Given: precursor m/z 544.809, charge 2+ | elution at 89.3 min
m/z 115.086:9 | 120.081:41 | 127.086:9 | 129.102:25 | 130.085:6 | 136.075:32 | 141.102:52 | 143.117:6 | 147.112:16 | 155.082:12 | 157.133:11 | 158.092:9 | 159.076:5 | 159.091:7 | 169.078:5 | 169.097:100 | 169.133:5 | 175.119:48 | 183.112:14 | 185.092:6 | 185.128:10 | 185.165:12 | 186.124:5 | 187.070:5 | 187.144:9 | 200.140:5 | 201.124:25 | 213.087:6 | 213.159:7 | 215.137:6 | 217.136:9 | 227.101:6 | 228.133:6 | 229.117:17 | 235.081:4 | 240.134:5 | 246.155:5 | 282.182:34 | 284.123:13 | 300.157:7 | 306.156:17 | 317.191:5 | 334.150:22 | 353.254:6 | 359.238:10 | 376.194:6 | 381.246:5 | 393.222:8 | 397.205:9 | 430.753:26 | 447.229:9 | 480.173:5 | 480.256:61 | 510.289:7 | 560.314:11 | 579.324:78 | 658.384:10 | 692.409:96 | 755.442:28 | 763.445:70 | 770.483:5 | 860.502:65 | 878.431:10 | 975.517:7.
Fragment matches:
ion	m/z
y1 +R	175.12
y3 +AF	393.22
y4 +S	480.26
y5 +V	579.32
y6 +L	692.41
y7 +A	763.45
y8 +P	860.50
y8²⁺	430.75
y9 +D	975.52
b2 +LD	229.12
b4 +PA	397.21
b5 +L	510.29
y1-NH3	158.09
y3-NH3	376.19
a2	201.12
internal PA-CO	141.10
internal AL-CO	157.13
internal SA	159.08
internal PA	169.10
internal DP-CO	185.09
internal AL	185.13
internal LV-CO	185.17
internal DP	213.09
internal LV	213.16
internal PAL	282.18
internal DPA	284.12
internal PALV	381.25
imm(F)	120.08
Peptide candidates:
1. LDPALVSAFR: almost certain
Formula: C50H81N13O14; Explained intensity: 70%; Bond coverage: 8 of 9; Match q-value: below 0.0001; Species: Cupriavidus metallidurans; Measured neutral mass: 1087.603 Da; Order not fixed by the main ion series: A8-F9

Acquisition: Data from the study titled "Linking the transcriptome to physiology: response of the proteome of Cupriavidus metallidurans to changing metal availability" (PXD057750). The material is from Cupriavidus metallidurans CH34. Recorded for this sample: medium: Tris-buffered mineral salt medium with sodium gluconate. Protease used: trypsin. The instrument in this experiment was Orbitrap Exploris 480; ions were fragmented by HCD.